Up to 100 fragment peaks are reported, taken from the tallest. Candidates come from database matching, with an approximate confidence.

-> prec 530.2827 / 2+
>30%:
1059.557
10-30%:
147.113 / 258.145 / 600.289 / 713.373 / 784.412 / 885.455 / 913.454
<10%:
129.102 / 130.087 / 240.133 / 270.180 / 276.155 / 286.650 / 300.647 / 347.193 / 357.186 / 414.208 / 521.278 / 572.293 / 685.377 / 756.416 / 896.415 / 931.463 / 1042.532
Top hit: RQEWLAEK
Probability correct: 99%
Modified residues: none
Monoisotopic mass: 1058.5509 Da
Precursor error: -0.0 ppm
Bonds covered: 5 of 7
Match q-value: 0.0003
Order not shown by the fragments: R1-E3
Matched peaks: 1059.557 (p) | 784.412 (b6) | 913.454 (b7) | 713.373 (b5) | 600.289 (b4) | 147.113 (y1) | 885.455 (y7-18) | 258.145 (y2-18) | 129.102 (y1-18) | 685.377 (a5) | 756.416 (a6) | 276.155 (y2) | 130.087 (y1-17) | 347.193 (y3) | 414.208 (b3) | 300.647 (b4(2+)) | 521.278 (p-18(2+)) | 572.293 (a4) | 896.415 (b7-17) | 357.186 (b5(2+))

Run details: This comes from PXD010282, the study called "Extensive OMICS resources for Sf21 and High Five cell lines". The study's record names Spodoptera frugiperda and Trichoplusia ni. Sample details: strain: High Five; material: cells; extract: tryptic peptides, high pH reversed-phase prefractionated; method: MaxQuant Andromeda peak list, HCD FTMS. The protease used was trypsin. Peaks come from MaxQuant's processed lists, in which most multiply charged fragments are given as 1+.